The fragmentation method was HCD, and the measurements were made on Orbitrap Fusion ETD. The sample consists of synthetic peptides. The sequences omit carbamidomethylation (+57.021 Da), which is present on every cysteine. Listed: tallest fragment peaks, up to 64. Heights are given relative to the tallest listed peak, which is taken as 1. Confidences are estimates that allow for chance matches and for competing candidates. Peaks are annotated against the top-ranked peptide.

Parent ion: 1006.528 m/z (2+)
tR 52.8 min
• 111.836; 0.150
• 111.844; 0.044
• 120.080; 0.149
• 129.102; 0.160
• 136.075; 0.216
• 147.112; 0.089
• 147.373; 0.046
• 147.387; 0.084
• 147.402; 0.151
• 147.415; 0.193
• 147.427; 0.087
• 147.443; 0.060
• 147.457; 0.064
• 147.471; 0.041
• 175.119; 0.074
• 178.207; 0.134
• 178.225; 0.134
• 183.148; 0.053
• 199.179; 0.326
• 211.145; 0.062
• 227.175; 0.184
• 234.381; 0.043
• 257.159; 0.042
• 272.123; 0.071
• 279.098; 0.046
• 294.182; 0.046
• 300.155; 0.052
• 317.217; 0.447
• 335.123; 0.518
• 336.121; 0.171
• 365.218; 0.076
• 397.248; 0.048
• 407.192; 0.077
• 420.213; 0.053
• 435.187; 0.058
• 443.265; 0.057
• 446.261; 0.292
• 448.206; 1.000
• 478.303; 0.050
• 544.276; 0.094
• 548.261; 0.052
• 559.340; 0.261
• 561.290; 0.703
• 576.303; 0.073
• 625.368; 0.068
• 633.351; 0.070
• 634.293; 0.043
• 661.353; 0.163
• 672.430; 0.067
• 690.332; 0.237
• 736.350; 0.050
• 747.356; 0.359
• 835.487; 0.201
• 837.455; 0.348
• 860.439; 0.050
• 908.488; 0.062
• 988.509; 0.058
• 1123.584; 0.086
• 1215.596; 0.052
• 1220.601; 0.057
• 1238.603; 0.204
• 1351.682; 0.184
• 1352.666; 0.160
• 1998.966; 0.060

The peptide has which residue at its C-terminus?
The residue is lysine (K).

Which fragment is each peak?
147.112 y1, 294.182 y2, 365.218 y3, 478.303 y4, 625.368 y5, 837.455 y7, 908.488 y8, 1123.584 y10, 1238.603 y11, 1351.682 y12, 227.175 b2, 661.353 b6, 129.102 y1-H2O, 1220.601 y11-H2O, 544.276 b5-H2O, 199.179 a2, 633.351 a6, 272.123 internal DGV, 336.121 internal YDG, 435.187 internal YDGV, 120.080 Imm-F, 136.075 Imm-Y, 1352.666 y12 13C

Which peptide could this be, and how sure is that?
LIYDGVIDNTAPDFLAFK
Estimated probability: 90%